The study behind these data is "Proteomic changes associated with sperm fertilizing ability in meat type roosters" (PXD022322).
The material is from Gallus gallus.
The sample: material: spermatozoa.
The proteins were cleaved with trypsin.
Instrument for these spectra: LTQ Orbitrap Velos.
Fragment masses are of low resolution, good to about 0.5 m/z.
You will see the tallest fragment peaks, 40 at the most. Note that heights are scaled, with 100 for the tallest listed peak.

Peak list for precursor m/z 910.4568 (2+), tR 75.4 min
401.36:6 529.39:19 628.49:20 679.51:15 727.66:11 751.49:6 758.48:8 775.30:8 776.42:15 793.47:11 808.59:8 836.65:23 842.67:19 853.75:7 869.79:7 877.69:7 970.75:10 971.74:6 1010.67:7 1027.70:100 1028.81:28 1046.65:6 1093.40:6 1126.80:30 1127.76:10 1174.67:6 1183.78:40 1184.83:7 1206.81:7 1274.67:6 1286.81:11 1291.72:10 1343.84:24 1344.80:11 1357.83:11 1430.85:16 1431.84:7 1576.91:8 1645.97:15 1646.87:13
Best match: GFNASGC(cam)VGQDVVQLLR
Match probability: 99%
Formula: C77H126N24O25S
Mass error: -3.1 ppm
Share of listed intensity explained: 74%
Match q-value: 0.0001
Source protein: hexokinase (HK3, A0A8V0Y5M6)
Organism: Gallus gallus
Observed mass: 1818.899 Da
Assigned peaks: [(401.36, "y3"), (529.39, "y4"), (628.49, "y5"), (727.66, "y6"), (842.67, "y7"), (970.75, "y8"), (1027.70, "y9"), (1126.80, "y10"), (1286.81, "y11"), (1343.84, "y12"), (1430.85, "y13"), (751.49, "y14++"), (808.59, "y15++"), (793.47, "b8"), (1291.72, "b13"), (1645.97, "b16"), (1010.67, "y9-NH3"), (775.30, "b8-H2O"), (776.42, "b8-NH3"), (1174.67, "b12-H2O"), (1274.67, "b13-NH3"), (971.74, "y8 isotope"), (1028.81, "y9 isotope"), (1127.76, "y10 isotope"), (1344.80, "y12 isotope"), (1431.84, "y13 isotope"), (1646.87, "b16 isotope")]